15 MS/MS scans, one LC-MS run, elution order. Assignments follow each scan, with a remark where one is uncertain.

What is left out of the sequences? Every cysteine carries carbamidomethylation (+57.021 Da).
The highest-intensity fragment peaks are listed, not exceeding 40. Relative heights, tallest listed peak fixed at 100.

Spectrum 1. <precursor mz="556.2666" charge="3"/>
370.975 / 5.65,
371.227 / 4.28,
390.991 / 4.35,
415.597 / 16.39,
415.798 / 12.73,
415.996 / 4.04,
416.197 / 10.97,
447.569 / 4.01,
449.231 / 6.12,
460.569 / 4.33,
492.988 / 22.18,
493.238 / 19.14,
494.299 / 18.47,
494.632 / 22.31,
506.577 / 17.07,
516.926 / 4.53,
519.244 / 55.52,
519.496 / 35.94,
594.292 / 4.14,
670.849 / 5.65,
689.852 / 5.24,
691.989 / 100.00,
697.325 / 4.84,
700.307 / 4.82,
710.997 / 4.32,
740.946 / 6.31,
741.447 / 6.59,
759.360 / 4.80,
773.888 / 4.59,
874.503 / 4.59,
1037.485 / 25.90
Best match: unassigned

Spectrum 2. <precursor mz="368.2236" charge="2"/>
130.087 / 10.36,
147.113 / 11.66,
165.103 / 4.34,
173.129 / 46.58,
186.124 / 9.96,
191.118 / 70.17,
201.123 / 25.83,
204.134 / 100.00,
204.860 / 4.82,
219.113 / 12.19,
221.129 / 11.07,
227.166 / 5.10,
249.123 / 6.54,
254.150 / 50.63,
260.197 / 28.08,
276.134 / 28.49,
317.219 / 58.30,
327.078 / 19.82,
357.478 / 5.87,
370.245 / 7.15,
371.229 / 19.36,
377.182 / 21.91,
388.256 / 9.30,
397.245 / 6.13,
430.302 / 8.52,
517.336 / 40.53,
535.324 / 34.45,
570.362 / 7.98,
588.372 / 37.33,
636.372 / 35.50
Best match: FASLIGK
Conf.: 95%
PTMs: none
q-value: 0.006
Ions assigned:
  147.113 y1
  204.134 y2
  317.219 y3
  430.302 y4
  517.336 y5
  588.372 y6
  219.113 b2
  130.087 y1-NH3
  186.124 y2-H2O
  570.362 y6-H2O
  191.118 a2
  173.129 int. SL-CO
  201.123 int. SL
  371.229 int. SLIG

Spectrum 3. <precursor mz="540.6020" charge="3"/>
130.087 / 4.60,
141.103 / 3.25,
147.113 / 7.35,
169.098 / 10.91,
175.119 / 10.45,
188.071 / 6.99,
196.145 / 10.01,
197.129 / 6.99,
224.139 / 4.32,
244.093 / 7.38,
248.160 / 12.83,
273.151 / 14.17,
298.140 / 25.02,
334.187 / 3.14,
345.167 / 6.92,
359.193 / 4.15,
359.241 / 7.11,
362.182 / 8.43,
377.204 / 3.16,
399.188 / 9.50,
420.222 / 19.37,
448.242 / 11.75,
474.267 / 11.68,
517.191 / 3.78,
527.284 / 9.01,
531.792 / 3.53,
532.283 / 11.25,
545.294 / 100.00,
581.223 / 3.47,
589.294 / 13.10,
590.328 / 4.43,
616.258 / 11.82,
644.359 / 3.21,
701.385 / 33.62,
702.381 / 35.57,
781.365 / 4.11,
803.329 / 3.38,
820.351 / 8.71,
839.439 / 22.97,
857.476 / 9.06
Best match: VSGENEFGVGVPAETK
Conf.: 99%
PTMs: none
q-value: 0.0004
Ions assigned:
  147.113 y1
  248.160 y2
  377.204 y3
  448.242 y4
  545.294 y5
  273.151 y5++
  644.359 y6
  701.385 y7
  857.476 y9
  616.258 b6
  820.351 b8
  130.087 y1-NH3
  359.193 y3-H2O
  527.284 y5-H2O
  169.098 b2-H2O
  803.329 b8-NH3
  197.129 int. VP
  244.093 int. EN
  298.140 int. PAE
  399.188 int. PAET

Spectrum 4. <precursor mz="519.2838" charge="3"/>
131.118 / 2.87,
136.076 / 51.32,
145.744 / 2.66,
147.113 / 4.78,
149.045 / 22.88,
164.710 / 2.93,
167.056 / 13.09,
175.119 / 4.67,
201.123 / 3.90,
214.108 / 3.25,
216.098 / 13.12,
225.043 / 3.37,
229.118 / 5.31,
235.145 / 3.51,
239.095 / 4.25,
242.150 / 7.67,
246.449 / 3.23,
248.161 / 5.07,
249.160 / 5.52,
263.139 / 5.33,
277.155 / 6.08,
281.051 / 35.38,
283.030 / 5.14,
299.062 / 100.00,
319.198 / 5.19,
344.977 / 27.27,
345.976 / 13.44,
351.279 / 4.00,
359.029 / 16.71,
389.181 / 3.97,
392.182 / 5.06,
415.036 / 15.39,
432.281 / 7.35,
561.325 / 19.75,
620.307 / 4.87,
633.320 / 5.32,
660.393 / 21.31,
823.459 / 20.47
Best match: LQSQYLYVELATK
Conf.: 99%
PTMs: none
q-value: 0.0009
Ions assigned:
  147.113 y1
  248.161 y2
  319.198 y3
  432.281 y4
  561.325 y5
  660.393 y6
  823.459 y7
  242.150 b2
  620.307 b5
  392.182 int. YVE
  136.076 immonium Y

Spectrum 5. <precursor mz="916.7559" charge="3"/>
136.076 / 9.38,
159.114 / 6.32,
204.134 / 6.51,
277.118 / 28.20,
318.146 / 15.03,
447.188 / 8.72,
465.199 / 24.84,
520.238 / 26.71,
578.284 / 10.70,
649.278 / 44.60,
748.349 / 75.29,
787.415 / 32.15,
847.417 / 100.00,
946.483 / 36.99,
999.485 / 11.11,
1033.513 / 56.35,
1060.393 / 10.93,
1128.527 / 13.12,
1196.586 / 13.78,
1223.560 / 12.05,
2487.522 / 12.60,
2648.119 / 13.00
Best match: STFEISSVQASDEGNYSVVVENSDGK
Conf.: 90%
PTMs: none
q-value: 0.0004
Ions assigned:
  204.134 y2
  520.238 y5
  649.278 y6
  748.349 y7
  847.417 y8
  946.483 y9
  1033.513 y10
  1196.586 y11
  465.199 b4
  578.284 b5
  318.146 b3-H2O
  447.188 b4-H2O
  277.118 int. FE
  136.076 immonium Y

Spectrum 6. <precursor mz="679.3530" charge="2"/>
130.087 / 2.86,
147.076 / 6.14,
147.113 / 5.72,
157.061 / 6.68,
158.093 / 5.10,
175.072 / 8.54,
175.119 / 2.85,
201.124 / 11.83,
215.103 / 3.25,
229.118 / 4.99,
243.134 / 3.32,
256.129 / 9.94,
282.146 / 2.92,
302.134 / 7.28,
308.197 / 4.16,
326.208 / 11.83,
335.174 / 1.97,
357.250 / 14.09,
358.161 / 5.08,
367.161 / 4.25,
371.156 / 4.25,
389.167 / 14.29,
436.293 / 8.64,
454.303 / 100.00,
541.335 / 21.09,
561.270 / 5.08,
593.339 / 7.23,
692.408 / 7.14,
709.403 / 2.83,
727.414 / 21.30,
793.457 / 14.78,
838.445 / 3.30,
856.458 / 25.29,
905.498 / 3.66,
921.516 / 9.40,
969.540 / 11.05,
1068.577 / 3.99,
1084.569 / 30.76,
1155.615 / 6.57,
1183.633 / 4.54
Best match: SSVDLEWSPPLK
Conf.: 99%
PTMs: none
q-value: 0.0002
Ions assigned:
  147.113 y1
  357.250 y3
  454.303 y4
  541.335 y5
  727.414 y6
  856.458 y7
  969.540 y8
  1084.569 y9
  1183.633 y10
  175.072 b2
  389.167 b4
  130.087 y1-NH3
  436.293 y4-H2O
  709.403 y6-H2O
  838.445 y7-H2O
  157.061 b2-H2O
  256.129 b3-H2O
  371.156 b4-H2O
  147.076 a2
  201.124 int. DL-CO
  215.103 int. VD
  229.118 int. DL
  243.134 int. LE
  282.146 int. SPP
  302.134 int. SVD
  308.197 int. PPL
  358.161 int. DLE

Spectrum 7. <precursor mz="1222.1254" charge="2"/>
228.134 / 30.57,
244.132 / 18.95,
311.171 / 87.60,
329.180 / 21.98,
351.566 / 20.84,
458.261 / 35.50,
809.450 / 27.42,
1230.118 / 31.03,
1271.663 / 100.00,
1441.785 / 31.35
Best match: NLTVTETQDAVFSVELTHPDVK
Conf.: 90%
PTMs: none
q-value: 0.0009
Ions assigned:
  458.261 y4
  809.450 y7
  1271.663 y11
  228.134 b2
  329.180 b3
  311.171 b3-H2O

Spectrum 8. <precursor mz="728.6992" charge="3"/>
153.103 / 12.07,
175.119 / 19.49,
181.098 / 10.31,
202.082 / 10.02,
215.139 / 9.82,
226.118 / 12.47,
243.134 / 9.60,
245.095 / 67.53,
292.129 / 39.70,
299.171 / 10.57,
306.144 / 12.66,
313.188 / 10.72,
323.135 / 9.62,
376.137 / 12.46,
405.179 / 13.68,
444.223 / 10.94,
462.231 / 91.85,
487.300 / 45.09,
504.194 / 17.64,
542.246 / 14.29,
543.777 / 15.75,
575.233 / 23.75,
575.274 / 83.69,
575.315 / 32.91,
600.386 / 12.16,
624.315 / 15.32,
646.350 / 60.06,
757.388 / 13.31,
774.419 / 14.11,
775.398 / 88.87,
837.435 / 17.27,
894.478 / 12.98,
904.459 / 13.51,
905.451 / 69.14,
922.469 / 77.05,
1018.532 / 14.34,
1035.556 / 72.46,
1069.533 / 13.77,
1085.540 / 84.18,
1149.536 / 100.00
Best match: KIEFEQFLPM(+15.99)MQAISNNK
Conf.: 85%
PTMs: oxidation on M10
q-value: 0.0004
Ions assigned:
  462.231 y4
  575.315 y5
  646.350 y6
  905.451 y8
  1149.536 y10
  575.274 y10++
  775.398 b6
  922.469 b7
  1035.556 b8
  444.223 y4-H2O
  1085.540 y10-CH4SO
  757.388 b6-H2O
  904.459 b7-H2O
  1018.532 b8-NH3
  894.478 a7
  202.082 int. SN
  215.139 int. IE-CO
  243.134 int. IE
  245.095 int. PM(+15.99)
  313.188 int. QAI
  376.137 int. PM(+15.99)M
  405.179 int. FEQ
  504.194 int. PM(+15.99)MQ
  575.233 int. PM(+15.99)MQA

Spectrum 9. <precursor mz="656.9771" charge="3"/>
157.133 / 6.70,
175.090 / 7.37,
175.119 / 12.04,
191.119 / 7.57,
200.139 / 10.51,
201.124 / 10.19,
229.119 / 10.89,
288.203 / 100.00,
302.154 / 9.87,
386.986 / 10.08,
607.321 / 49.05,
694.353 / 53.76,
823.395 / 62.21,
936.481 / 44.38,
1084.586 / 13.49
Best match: MAVDISESEAIESGFDIR
Conf.: 90%
PTMs: none
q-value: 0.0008
Ions assigned:
  175.119 y1
  288.203 y2
  607.321 y5
  694.353 y6
  823.395 y7
  936.481 y8
  302.154 b3
  175.090 a2
  201.124 int. IS
  229.119 int. DI

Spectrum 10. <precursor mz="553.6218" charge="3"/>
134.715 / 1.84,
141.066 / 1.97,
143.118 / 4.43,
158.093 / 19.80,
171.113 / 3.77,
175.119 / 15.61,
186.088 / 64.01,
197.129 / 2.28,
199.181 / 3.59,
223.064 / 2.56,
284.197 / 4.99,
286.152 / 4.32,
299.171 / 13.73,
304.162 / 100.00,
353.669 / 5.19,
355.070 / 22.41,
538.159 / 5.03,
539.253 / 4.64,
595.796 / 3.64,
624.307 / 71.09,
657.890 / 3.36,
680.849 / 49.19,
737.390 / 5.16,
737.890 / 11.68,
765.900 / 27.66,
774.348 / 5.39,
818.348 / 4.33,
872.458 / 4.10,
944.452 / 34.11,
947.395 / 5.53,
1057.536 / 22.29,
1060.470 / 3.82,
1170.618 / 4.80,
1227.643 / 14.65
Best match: GQLVLSSNPFPGASER
Conf.: 85%
PTMs: none
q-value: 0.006
Ions assigned:
  175.119 y1
  304.162 y2
  680.849 y13++
  737.390 y14++
  186.088 b2
  299.171 b3
  286.152 y2-H2O
  158.093 a2

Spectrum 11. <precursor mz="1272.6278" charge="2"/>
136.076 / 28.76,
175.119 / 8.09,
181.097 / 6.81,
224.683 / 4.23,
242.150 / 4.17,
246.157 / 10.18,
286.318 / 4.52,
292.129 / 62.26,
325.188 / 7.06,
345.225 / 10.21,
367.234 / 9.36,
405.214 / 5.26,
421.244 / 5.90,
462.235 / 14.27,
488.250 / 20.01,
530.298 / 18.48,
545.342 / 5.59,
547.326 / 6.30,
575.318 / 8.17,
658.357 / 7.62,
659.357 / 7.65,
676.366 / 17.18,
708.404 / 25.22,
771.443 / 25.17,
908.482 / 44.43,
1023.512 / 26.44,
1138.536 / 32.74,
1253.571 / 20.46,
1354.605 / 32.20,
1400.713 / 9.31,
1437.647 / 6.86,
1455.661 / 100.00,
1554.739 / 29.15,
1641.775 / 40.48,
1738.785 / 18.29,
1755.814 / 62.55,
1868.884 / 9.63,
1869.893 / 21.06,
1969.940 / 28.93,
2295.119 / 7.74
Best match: GLYQLTINSVTTDDDAEYTVVAR
Conf.: 99%
PTMs: none
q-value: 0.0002
Ions assigned:
  175.119 y1
  246.157 y2
  345.225 y3
  545.342 y5
  708.404 y6
  908.482 y8
  1023.512 y9
  1138.536 y10
  1253.571 y11
  1354.605 y12
  1455.661 y13
  1554.739 y14
  1641.775 y15
  1755.814 y16
  1868.884 y17
  1969.940 y18
  462.235 b4
  575.318 b5
  676.366 b6
  1437.647 y13-H2O
  1738.785 y16-NH3
  658.357 b6-H2O
  771.443 b7-H2O
  547.326 a5
  242.150 int. QL
  292.129 int. YQ
  405.214 int. LYQ
  136.076 immonium Y
  1869.893 y17 13C

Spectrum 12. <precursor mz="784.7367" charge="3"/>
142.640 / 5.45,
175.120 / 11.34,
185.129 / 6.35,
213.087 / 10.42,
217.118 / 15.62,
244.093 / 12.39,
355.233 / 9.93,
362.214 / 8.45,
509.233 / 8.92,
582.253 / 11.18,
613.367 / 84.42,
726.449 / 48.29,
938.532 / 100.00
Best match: AILGLPNSVEEMCPDIPVLER
Conf.: 90%
PTMs: only the fixed ones
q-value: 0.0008
Ions assigned:
  175.120 y1
  613.367 y5
  726.449 y6
  938.532 y8
  185.129 b2
  355.233 b4
  213.087 int. PD

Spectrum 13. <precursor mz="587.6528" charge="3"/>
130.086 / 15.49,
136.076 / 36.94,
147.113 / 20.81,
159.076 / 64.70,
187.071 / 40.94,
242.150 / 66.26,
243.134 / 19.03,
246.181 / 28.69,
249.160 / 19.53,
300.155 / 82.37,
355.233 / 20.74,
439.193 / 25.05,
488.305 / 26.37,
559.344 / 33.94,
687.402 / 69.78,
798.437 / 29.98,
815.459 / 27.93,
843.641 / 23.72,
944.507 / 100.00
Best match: DALLQYLEQQALEVK
Conf.: 99%
PTMs: none
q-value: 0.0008
Ions assigned:
  147.113 y1
  246.181 y2
  488.305 y4
  559.344 y5
  687.402 y6
  815.459 y7
  944.507 y8
  187.071 b2
  300.155 b3
  130.086 y1-NH3
  798.437 y7-NH3
  159.076 a2
  242.150 int. LQ
  243.134 int. LE
  355.233 int. LLQ
  136.076 immonium Y

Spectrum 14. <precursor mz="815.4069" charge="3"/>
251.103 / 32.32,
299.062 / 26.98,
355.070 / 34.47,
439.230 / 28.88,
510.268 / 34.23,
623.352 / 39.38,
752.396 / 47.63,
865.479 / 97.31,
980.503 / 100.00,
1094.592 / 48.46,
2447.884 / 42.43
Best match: QYQEVMNCKLGLDIEIATYR
Conf.: 90%
PTMs: only the fixed ones
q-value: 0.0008
Ions assigned:
  439.230 y3
  510.268 y4
  623.352 y5
  752.396 y6
  865.479 y7
  980.503 y8

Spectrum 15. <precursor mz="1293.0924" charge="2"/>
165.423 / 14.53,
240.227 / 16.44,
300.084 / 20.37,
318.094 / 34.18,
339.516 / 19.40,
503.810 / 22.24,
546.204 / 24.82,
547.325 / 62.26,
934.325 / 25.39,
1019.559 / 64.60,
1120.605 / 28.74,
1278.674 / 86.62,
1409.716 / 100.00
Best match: DSDVELECEVMGTTPFEVTWLK
Conf.: 90%
PTMs: only the fixed ones
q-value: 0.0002
Ions assigned:
  547.325 y4
  1019.559 y8
  1120.605 y9
  1278.674 y11
  1409.716 y12
  318.094 b3
  546.204 b5
  300.084 b3-H2O

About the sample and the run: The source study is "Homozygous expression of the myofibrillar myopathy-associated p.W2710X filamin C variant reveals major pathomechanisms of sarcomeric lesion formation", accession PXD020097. Sampled organism(s): Mus musculus. Conditions of this sample: material: soleus muscle fiber sarcoplasm, laser-microdissected; extract: tryptic digest. Protease used: trypsin. Measured on Q Exactive.